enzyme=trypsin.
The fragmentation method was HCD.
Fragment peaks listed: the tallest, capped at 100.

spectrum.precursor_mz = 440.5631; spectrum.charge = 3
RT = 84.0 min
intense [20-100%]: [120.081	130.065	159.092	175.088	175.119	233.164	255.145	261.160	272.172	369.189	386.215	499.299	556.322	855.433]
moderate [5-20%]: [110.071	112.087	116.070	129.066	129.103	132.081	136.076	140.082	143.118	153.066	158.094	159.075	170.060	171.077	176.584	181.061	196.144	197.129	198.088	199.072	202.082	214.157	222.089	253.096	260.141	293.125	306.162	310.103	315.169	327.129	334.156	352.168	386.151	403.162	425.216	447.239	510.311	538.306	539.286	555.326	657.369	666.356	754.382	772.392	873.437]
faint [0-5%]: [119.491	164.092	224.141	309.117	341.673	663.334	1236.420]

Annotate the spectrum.
175.119 (y1 +R), 272.172 (y2 +P), 386.215 (y3 +N), 499.299 (y4 +I), 556.322 (y5 +G), 657.369 (y6 +T), 772.392 (y7 +D), 873.437 (y8 +T), 261.160 (b2 +LF), 447.239 (b3 +W), 158.094 (y1-NH3), 255.145 (y2-NH3), 369.189 (y3-NH3), 754.382 (y7-H2O), 855.433 (y8-H2O), 233.164 (a2), 159.075 (int. TG), 306.162 (int. FW-CO), 334.156 (int. FW), 403.162 (int. WTD), 112.087 (Imm-R-NH3), 120.081 (Imm-F), 159.092 (Imm-W)

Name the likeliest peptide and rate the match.
LFWTDTGINPR, confident, 99%

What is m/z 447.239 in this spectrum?
You are looking at b3 at m/z 447.239, which corresponds to the first 3 residues (LFW), charge 1+.

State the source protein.
Pro-epidermal growth factor (EGF, P01133), residues 612 to 622.